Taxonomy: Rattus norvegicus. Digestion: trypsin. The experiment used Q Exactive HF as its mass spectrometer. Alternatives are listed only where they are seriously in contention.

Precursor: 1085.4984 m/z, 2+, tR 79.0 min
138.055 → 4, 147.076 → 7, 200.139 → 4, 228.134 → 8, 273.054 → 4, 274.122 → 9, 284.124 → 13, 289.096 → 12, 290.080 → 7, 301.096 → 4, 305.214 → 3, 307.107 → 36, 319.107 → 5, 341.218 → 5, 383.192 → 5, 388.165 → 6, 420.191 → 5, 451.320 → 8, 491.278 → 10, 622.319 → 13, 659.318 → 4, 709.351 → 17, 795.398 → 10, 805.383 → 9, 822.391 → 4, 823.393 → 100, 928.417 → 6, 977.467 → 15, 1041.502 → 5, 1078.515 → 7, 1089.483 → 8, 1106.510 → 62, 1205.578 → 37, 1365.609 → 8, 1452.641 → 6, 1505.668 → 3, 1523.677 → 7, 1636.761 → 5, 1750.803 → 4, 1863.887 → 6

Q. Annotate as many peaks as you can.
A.
  823.393 b5
  1106.510 b8
  1205.578 b9
  307.107 y2
  709.351 b4
  977.467 b7
  622.319 b3
  284.124 int. PGE
  289.096 y2-H2O
  795.398 a5
  491.278 b2
  274.122 int. LC(cam)
  805.383 y7
  1089.483 b8-NH3
  1365.609 b10
  228.134 int. LN
  1078.515 a8
  1523.677 b12
  290.080 y2-NH3
  147.076 y1
  1863.887 b15
  1452.641 b11
  388.165 int. NLC(cam)
  383.192 int. PGEV
  319.107 int. C(cam)SA
  341.218 int. LNL
  420.191 y3
  1636.761 b13
  301.096 int. C(cam)SA-H2O
  1750.803 b14
  200.139 int. LN-CO
  305.214 intact tag
  1505.668 b12-H2O

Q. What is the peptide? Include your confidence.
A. (tmtpro)-GEMSNPGEVC(cam)SALNLC(cam)Q
Match confidence: 0.99

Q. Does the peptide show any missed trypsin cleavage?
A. None.

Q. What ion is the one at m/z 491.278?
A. What appears at m/z 491.278 is b2, namely the first 2 residues (GE), charge 1+.

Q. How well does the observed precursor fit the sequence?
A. The mass error is -0.1 ppm, as the calculated m/z is 1085.4985.